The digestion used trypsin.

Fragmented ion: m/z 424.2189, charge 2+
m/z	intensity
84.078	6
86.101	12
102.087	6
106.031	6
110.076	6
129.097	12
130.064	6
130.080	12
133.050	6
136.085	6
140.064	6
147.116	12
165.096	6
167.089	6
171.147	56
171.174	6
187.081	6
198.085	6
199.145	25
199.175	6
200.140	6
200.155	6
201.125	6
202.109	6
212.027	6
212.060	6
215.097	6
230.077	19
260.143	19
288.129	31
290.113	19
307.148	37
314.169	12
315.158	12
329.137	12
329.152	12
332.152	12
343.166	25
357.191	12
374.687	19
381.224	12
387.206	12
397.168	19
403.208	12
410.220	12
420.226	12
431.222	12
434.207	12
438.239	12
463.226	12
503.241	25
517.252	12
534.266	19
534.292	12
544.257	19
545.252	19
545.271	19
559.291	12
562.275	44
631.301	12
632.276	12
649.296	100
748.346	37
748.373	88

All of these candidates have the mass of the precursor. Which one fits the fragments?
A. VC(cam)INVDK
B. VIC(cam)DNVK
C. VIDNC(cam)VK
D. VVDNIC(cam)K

D, that is, VVDNIC(cam)K.

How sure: high, 99%
Peak labels: 84.078 (imm(K-17)), 147.116 (y1), 171.147 (a2), 199.145 (b2), 230.077 (int DN), 290.113 (y2-17), 307.148 (y2), 314.169 (b3), 343.166 (int DNI), 374.687 (y6^2), 403.208 (y3-17), 420.226 (y3), 517.252 (y4-17), 534.266 (y4), 631.301 (y5-18), 632.276 (y5-17), 649.296 (y5), 748.373 (y6)